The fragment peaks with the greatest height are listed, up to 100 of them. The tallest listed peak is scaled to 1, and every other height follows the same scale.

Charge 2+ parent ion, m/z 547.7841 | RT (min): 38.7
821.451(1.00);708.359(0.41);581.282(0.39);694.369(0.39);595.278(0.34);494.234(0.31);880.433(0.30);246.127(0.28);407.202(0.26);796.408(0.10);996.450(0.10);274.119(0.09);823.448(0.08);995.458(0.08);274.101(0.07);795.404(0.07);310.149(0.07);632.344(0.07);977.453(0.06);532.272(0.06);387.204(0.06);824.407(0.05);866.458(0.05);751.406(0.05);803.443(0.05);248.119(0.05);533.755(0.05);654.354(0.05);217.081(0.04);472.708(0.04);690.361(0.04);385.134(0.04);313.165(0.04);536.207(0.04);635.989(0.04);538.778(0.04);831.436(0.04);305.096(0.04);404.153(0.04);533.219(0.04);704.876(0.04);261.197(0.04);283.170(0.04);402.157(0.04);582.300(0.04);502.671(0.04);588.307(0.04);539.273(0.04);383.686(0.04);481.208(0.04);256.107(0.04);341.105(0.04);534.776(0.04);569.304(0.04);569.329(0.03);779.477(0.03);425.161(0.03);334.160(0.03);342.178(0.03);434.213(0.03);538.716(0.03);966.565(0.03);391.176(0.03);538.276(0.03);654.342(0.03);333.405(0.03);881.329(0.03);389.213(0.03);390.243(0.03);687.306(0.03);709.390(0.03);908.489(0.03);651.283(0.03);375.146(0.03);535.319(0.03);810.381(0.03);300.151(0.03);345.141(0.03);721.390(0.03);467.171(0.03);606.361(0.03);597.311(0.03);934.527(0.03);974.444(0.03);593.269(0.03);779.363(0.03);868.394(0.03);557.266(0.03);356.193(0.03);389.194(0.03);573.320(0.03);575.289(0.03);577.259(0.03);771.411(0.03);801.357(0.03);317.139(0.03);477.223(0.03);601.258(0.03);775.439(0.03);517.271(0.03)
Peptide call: C[+57.0215]ILLTSPGPH, 99%
Molecular formula: C48H79N13O14S
Mass error: -4.9 ppm
Share of listed intensity explained: 42%
Bonds covered: 7 of 9
Protein: GTPase IMAP family member 4 (GIMAP4, Q9NUV9)
Location: 106-115
Species: Homo sapiens
Order taken from the database: G8-H10
Peak assignments: 246.127: a2, 256.107: b2-H2O, 274.119: b2, 310.149: y3, 387.204: b3, 407.202: y4, 494.234: y5, 538.778: precursor-H2O²⁺, 539.273: precursor-NH3²⁺, 577.259: y6-H2O, 595.278: y6, 690.361: y7-H2O, 708.359: y7, 803.443: y8-H2O, 821.451: y8, 934.527: y9

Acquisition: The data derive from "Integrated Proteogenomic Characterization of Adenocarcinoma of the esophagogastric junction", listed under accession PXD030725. Taxonomy: Homo sapiens. Conditions of this sample: material: esophagogastric junction tissue. Digestion was done with trypsin. Instrument | autoflex.